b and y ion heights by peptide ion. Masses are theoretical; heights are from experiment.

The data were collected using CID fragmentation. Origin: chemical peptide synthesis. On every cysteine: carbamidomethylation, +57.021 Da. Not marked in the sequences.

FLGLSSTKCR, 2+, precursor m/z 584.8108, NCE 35
175.119 3 y1
261.160 14 b2
318.181 25 b3
326.166 3 y5^2
335.150 8 y2
369.682 8 y6^2
417.740 3 b8^2
426.224 10 y7^2
431.265 7 b4
454.735 100 y8^2
463.245 7 y3
497.755 2 b9^2
511.277 31 y9^2
518.297 7 b5
564.292 17 y4
605.329 1 b6
651.324 42 y5
706.377 2 b7
738.356 80 y6
834.472 2 b8
851.440 8 y7
908.462 62 y8
994.503 7 b9
1021.546 4 y9

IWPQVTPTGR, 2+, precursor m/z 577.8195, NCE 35
175.119 1 y1
232.140 1 y2
266.148 1 y5^2
300.171 13 b2
333.188 1 y3
379.711 1 y7^2
397.223 1 b3
428.238 100 y8^2
430.241 4 y4
521.277 4 y9^2
525.282 1 b4
531.289 5 y5
624.350 3 b5
630.357 4 y6
725.398 3 b6
758.416 1 y7
822.451 1 b7
855.468 43 y8
923.499 1 b8
980.520 1 b9
1041.548 1 y9

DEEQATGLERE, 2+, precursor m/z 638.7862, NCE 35
245.077 16 b2
302.158 1 y5^2
304.162 27 y2
352.682 1 y6^2
374.119 22 b3
388.201 1 y7^2
433.204 49 y3
452.230 2 y8^2
502.178 21 b4
516.751 28 y9^2
546.288 20 y4
565.260 73 b10^2
573.215 46 b5
581.273 3 y10^2
603.310 100 y5
674.263 45 b6
704.357 99 y6
731.284 6 b7
775.394 73 y7
844.368 29 b8
903.453 36 y8
973.411 20 b9
1032.496 15 y9
1129.512 11 b10

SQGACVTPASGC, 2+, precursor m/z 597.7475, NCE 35
179.048 2 y1
216.098 4 b2
236.070 5 y2
273.119 8 b3
323.102 22 y3
344.156 7 b4
394.139 6 y4
491.192 100 y5
504.187 10 b5
592.240 70 y6
603.255 13 b6
704.303 97 b7
801.356 4 b8
851.339 11 y8
872.393 32 b9
959.425 16 b10
1016.447 6 b11

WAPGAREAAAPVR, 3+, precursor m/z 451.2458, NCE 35
175.119 1 y1
186.124 1 y3^2
221.642 1 y4^2
257.161 1 y5^2
258.124 13 b2
274.187 1 y2
292.679 1 y6^2
320.172 1 b6^2
355.176 1 b3
357.201 1 y7^2
371.240 3 y3
384.693 1 b7^2
412.198 1 b4
420.212 1 b8^2
435.251 1 y8^2
442.277 3 y4
470.770 1 y9^2
491.249 1 b10^2
499.281 2 y10^2
513.314 1 y5
539.775 1 b11^2
547.807 100 y11^2
583.325 4 y12^2
584.352 1 y6
589.309 1 b12^2
639.336 1 b6
713.394 1 y7
768.379 1 b7
839.416 1 b8
869.495 1 y8
910.453 1 b9
981.490 1 b10

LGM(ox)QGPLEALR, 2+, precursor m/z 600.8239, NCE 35
175.119 4 y1
288.203 9 y2
301.187 1 y5^2
318.148 11 b3
359.240 32 y3
378.224 1 y7^2
442.253 4 y8^2
446.207 21 b4
488.283 28 y4
503.228 18 b5
515.771 95 y9^2
544.282 29 y10^2
600.281 1 b6
601.367 1 y5
698.420 69 y6
713.365 13 b7
755.441 100 y7
842.408 13 b8
883.500 53 y8
913.445 8 b9
1026.529 13 b10
1030.535 2 y9
1087.556 6 y10

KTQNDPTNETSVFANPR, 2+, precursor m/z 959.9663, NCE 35
272.172 1 y2
358.208 3 b3
386.215 4 y3
446.238 1 y8^2
450.215 1 b8^2
457.252 7 y4
472.251 1 b4
565.260 1 b10^2
567.781 1 y10^2
587.278 39 b5
604.320 21 y5
608.776 1 b11^2
618.304 2 y11^2
666.831 2 y12^2
684.331 1 b6
703.389 6 y6
724.344 1 y13^2
781.366 1 y14^2
785.379 2 b7
790.421 10 y7
824.384 2 b15^2
872.910 1 b16^2
891.468 13 y8
895.919 13 y16^2
899.422 5 b8
1020.511 7 y9
1028.464 7 b9
1129.512 2 b10
1134.554 5 y10
1216.544 1 b11
1235.601 5 y11
1315.612 6 b12
1332.654 100 y12
1447.681 6 y13
1462.681 5 b13
1533.718 4 b14
1561.724 7 y14
1647.761 6 b15
1689.783 3 y15
1790.830 2 y16

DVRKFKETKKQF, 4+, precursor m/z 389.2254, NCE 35
166.086 11 y1
167.104 1 b4^3
184.116 1 y4^3
186.106 1 b3^2
215.103 1 b2
216.127 1 b5^3
217.799 1 y5^3
250.153 1 b4^2
260.813 1 y6^3
294.145 3 y2
303.512 8 y7^3
323.687 5 b5^2
326.195 100 y5^2
335.522 1 b8^3
352.534 18 y8^3
371.204 4 b3
378.221 93 b9^3
390.716 1 y6^2
395.233 15 y9^3
420.919 13 b10^3
422.240 10 y3
447.266 20 y10^3
452.256 52 b7^2
454.764 14 y7^2
480.289 1 y11^3
499.299 6 b4
502.780 2 b8^2
528.298 7 y8^2
550.335 2 y4
566.827 5 b9^2
592.345 1 y9^2
630.875 13 b10^2
646.367 1 b5
651.382 1 y5
670.396 1 y10^2
774.462 1 b6
780.425 1 y6
903.505 1 b7
908.520 1 y7

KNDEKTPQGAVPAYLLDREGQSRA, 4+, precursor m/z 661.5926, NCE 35
231.127 1 y4^2
243.145 1 b2
244.111 1 b4^2
246.156 1 y2
271.808 1 b7^3
324.159 1 y6^2
333.188 1 y3
344.512 1 y9^3
357.181 1 b10^3
358.172 2 b3
382.207 1 y10^3
390.203 1 b11^3
402.210 13 y7^2
407.209 1 b7^2
422.554 1 b12^3
436.562 1 y11^3
446.233 1 b13^3
459.723 1 y8^2
460.241 1 y12^3
461.247 1 y4
471.238 3 b8^2
487.215 2 b4
492.592 10 y13^3
499.749 1 b9^2
500.588 1 b14^3
516.265 2 y9^2
518.268 4 y5
525.614 1 y14^3
535.267 3 b10^2
538.282 1 b15^3
549.293 1 y15^3
568.301 1 y16^3
575.977 9 b16^3
584.801 10 b11^2
610.987 1 y17^3
614.320 1 b17^3
615.310 6 b5
633.328 1 b12^2
643.338 33 y18^3
647.311 2 y6
654.339 7 y11^2
666.353 1 b18^3
668.846 1 b13^2
677.020 4 y19^3
689.857 5 y12^2
709.367 1 b19^3
716.357 4 b6
719.719 2 y20^3
728.375 1 b20^3
738.384 100 y13^2
750.378 2 b14^2
762.733 8 y21^3
771.061 1 b21^3
787.918 11 y14^2
800.071 1 b22^3
801.075 7 y22^3
803.412 3 y7
806.920 1 b15^2
813.410 1 b7
823.436 7 y15^2
839.089 78 y23^3
851.947 37 y16^2
852.105 37 b23^3
863.462 1 b16^2
915.977 5 y17^2
920.976 4 b17^2
941.469 1 b8
964.503 34 y18^2
998.490 1 b9
1015.027 11 y19^2
1031.523 1 y9
1063.547 1 b19^2
1069.527 1 b10
1079.074 1 y20^2
1143.595 1 y21^2
1144.607 1 y10
1156.088 1 b21^2
1168.596 2 b11
1265.648 1 b12
1277.654 1 b23^2

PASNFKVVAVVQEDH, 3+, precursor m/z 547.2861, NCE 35
156.077 3 y1
169.097 4 b2
256.129 4 b3
264.606 2 y4^2
271.104 10 y2
314.140 13 y5^2
323.171 2 b6^2
363.674 36 y6^2
370.172 5 b4
372.706 29 b7^2
399.193 14 y7^2
400.146 17 y3
422.240 26 b8^2
448.727 14 y8^2
457.758 27 b9^2
498.261 20 y9^2
507.293 39 b10^2
517.241 31 b5
528.205 52 y4
556.827 10 b11^2
562.309 4 y10^2
620.856 9 b12^2
627.273 100 y5
635.843 8 y11^2
645.336 25 b6
685.377 9 b13^2
692.865 6 y12^2
726.342 59 y6
736.381 61 y13^2
742.891 19 b14^2
744.404 21 b7
771.899 36 y14^2
797.379 62 y7
843.472 11 b8
896.447 23 y8
914.509 19 b9
995.516 9 y9
1013.578 17 b10
1112.646 5 b11
1123.611 1 y10
1270.679 1 y11

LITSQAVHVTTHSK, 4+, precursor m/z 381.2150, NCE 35
147.113 1 y1
186.106 1 y3^2
227.175 9 b2
234.145 1 y2
236.629 1 y4^2
270.480 1 y7^3
287.153 1 y5^2
327.182 1 y9^3
328.223 1 b3
336.687 1 y6^2
369.868 1 y10^3
398.879 3 y11^3
405.217 2 y7^2
415.255 1 b4
425.743 1 b8^2
430.238 1 b12^3
432.562 100 y12^3
454.751 1 y8^2
459.249 1 b13^3
470.256 3 y13^3
472.251 1 y4
475.277 1 b9^2
490.270 5 y9^2
543.314 1 b5
554.299 11 y10^2
573.299 1 y5
576.325 1 b11^2
597.815 4 y11^2
614.351 1 b6
644.854 1 b12^2
648.339 1 y12^2
672.367 1 y6
688.370 1 b13^2
809.426 1 y7
908.495 1 y8

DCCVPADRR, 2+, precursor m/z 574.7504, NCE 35
175.119 4 y1
259.146 1 y4^2
276.065 3 b2
307.672 1 y5^2
331.220 27 y2
357.206 2 y6^2
436.096 7 b3
437.222 4 y7^2
446.247 1 y3
487.695 1 b8^2
517.237 100 y8^2
517.284 100 y4
535.164 11 b4
614.337 4 y5
632.217 1 b5
703.254 5 b6
713.405 2 y6
818.281 5 b7
873.436 1 y7
974.382 2 b8